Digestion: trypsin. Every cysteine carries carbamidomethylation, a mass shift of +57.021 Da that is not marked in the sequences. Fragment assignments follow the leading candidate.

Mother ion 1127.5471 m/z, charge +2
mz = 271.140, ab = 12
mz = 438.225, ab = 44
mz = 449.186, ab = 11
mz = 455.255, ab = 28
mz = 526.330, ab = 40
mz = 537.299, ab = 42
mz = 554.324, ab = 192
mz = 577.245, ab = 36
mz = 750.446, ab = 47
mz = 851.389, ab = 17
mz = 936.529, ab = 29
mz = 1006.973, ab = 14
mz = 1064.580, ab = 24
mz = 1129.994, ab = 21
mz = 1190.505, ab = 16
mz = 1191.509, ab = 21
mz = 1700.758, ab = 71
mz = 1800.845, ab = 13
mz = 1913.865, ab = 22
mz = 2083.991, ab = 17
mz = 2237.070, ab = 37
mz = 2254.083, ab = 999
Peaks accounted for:
449.186: y3 +CNR
577.245: y4 +Q
1190.505: y9
1700.758: y13
1913.865: y15 +NV
1006.973: y16++ +V
2083.991: y17 +A
455.255: b5
554.324: b6 +V
750.446: b8 +PV
936.529: b9 +W
1064.580: b10 +Q
438.225: b5-NH3
537.299: b6-NH3
526.330: a6
2254.083: prec
1191.509: y9 isotope
Putative peptide: GIAVNVPVWQPENCIQCNR - 99%
Calculated monoisotopic mass: 2253.0783 Da | Matched intensity: 94% | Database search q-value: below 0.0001